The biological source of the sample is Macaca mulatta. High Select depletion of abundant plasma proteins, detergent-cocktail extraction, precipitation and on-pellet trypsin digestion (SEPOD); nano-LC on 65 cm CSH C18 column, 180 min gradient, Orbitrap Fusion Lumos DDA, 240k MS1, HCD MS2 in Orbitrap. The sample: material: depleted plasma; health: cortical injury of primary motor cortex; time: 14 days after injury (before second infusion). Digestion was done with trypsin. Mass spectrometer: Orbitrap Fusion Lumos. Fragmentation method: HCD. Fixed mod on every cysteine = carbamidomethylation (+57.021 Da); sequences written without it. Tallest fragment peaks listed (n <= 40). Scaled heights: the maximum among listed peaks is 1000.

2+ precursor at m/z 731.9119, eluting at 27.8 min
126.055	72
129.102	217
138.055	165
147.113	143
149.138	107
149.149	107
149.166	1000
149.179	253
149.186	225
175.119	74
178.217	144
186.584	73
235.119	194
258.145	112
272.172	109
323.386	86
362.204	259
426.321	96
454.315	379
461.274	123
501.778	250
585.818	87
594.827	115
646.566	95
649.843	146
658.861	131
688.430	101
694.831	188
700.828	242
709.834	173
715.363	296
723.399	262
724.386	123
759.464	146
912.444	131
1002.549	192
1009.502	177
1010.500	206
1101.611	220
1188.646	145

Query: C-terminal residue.
K, lysine.

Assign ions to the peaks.
  147.113 y1
  362.204 y3
  461.274 y4
  912.444 y8
  1009.502 y9
  454.315 b4
  688.430 b6
  759.464 b7
  1002.549 b9
  501.778 b9++
  1101.611 b10
  1188.646 b11
  594.827 b11++
  658.861 b12++
  129.102 y1-H2O
  258.145 y2-NH3
  585.818 b11-H2O++
  649.843 b12-H2O++
  426.321 a4
  723.399 precursor-NH3++
  235.119 internal PH
  1010.500 y9 M+1

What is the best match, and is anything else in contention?
ARLLPHANEVSQK, 99%

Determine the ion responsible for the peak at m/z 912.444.
The signal at m/z 912.444 corresponds to y8, namely the last 8 residues (HANEVSQK), charge 1+.

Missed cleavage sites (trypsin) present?
1 skipped, after R2.

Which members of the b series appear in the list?
b4, b6, b7, b9, b10, b11 and b12.

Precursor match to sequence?
Against the calculated m/z of 731.9099, the error is +2.8 ppm.